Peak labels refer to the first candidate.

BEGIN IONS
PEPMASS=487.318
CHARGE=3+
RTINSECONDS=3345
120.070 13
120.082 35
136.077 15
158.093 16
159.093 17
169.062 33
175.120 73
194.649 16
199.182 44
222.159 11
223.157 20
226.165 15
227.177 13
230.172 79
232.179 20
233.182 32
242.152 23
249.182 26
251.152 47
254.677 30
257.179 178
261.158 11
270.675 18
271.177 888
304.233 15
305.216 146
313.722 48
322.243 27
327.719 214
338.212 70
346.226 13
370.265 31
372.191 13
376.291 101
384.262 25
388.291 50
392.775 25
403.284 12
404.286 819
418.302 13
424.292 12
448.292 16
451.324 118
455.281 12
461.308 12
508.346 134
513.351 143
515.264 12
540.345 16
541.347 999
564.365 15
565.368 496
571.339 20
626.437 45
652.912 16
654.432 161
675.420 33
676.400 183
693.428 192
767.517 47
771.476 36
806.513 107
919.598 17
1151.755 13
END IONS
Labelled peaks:
b2	541.347
b2^2	271.177
b1	404.286
y3	565.368
b3^2	327.719
y4	693.428
y4-NH3	676.400
b3	654.432
whole tag	305.216
a2	513.351
y2	508.346
y1	451.324
y5	806.513
a1	376.291
int HL	251.152
b4	767.517
a3	626.437
int LL-CO	199.182
y4-H2O	675.420
y2^2	254.677
b4^2	384.262
int LQ	242.152
int HL-CO	223.157
y6	919.598
b5^2	448.292
y1^2	226.165
int LL	227.177
Peptide call: (tmtpro)-VHLLQGGK(tmtpro)
Conf.: 0.99
Not ruled out: nothing close
PTMs: a TMTpro tag on the N-terminus and a TMTpro tag on K8
Elemental formula: C54[13C]14H116N14[15N]4O16
Monoisotopic mass: 1458.9168 Da
Intensity explained: 82%
Protein: Synaptotagmin-5 (Syt5, Q9R0N5)
Position in protein: 281-288
Neutral mass: 1458.932 Da
Residues whose order the peaks leave open: none

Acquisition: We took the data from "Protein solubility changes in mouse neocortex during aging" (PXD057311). Derived from Mus musculus. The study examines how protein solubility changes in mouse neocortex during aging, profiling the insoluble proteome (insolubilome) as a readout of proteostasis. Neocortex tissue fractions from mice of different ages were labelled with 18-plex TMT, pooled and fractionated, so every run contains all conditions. The enzyme used for digestion was trypsin. Peptides were fragmented with HCD and the spectra were recorded on Orbitrap Exploris 480.